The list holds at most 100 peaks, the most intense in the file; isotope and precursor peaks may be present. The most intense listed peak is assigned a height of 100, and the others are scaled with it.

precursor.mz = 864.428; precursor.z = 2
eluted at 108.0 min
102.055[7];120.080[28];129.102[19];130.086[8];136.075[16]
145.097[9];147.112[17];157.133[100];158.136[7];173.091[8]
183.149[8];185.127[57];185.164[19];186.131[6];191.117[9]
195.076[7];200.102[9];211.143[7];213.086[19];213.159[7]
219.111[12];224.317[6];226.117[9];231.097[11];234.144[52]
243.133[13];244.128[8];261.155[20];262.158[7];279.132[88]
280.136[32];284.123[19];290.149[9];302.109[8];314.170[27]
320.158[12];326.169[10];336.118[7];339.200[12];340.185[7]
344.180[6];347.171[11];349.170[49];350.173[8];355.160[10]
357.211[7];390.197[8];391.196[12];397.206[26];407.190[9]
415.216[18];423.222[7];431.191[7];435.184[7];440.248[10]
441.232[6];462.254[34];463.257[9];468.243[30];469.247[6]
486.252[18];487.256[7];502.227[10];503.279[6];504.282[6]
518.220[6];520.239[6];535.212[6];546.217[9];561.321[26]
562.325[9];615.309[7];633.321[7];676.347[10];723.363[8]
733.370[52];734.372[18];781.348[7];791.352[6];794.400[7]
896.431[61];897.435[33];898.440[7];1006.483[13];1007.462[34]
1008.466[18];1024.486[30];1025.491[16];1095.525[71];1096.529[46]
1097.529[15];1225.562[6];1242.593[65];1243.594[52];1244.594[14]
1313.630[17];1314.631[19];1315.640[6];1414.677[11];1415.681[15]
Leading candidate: ALETAFAQYGDVIDSK
Probability correct: 99%
Chemical formula: C77H118N18O27; Calculated monoisotopic mass: 1726.8414 Da; Backbone bonds with an ion: 14 of 15; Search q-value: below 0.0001; Stretches of unproven order: A1-L2
Labelled peaks: imm E = 102.055, imm F = 120.080, y1-H2O = 129.102, y1-NH3 = 130.086, imm Y = 136.075, internal-TA-CO = 145.097, y1 = 147.112, a2 = 157.133, a2 M+1 = 158.136, internal-TA = 173.091, b2 = 185.127, internal-VI-CO = 185.164, b2 M+1 = 186.131, internal-AF-CO = 191.117, internal-AQ = 200.102, internal-ET-H2O = 213.086, internal-VI = 213.159, internal-AF = 219.111, internal-ET = 231.097, y2 = 234.144, internal-LE = 243.133, internal-AFA = 290.149, b3 = 314.170, internal-TAF = 320.158, internal-LET-H2O = 326.169, internal-YGD = 336.118, internal-LET = 344.180, internal-FAQ = 347.171, y3 = 349.170, y3 M+1 = 350.173, internal-TAFA = 391.196, b4-H2O = 397.206, b4 = 415.216, internal-YGDV = 435.184, y4 = 462.254, y4 M+1 = 463.257, b5-H2O = 468.243, b5-H2O M+1 = 469.247, b5 = 486.252, b5 M+1 = 487.256, y5 = 561.321, y5 M+1 = 562.325, b6-H2O = 615.309, b6 = 633.321, y6 = 676.347, y7 = 733.370, y7 M+1 = 734.372, y8 = 896.431, y8 M+1 = 897.435, y8 M+2 = 898.440, y9-H2O = 1006.483, y9-NH3 = 1007.462, y9-NH3 M+1 = 1008.466, y9 = 1024.486, y9 M+1 = 1025.491, y10 = 1095.525, y10 M+1 = 1096.529, y10 M+2 = 1097.529, y11-NH3 = 1225.562, y11 = 1242.593, y11 M+1 = 1243.594, y11 M+2 = 1244.594, y12 = 1313.630, y12 M+1 = 1314.631, y12 M+2 = 1315.640, y13 = 1414.677, y13 M+1 = 1415.681

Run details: The sample: organism: Arabidopsis thaliana; strain: Col-0; material: purified chloroplasts from rosette leaves; time: about 9 weeks after sowing; medium: potting mix, short day (10 h light); extract: PreOmics iST lysis, S-trap tryptic digest. Digest: trypsin. Recorded with HCD fragmentation (instrument: Q Exactive HF).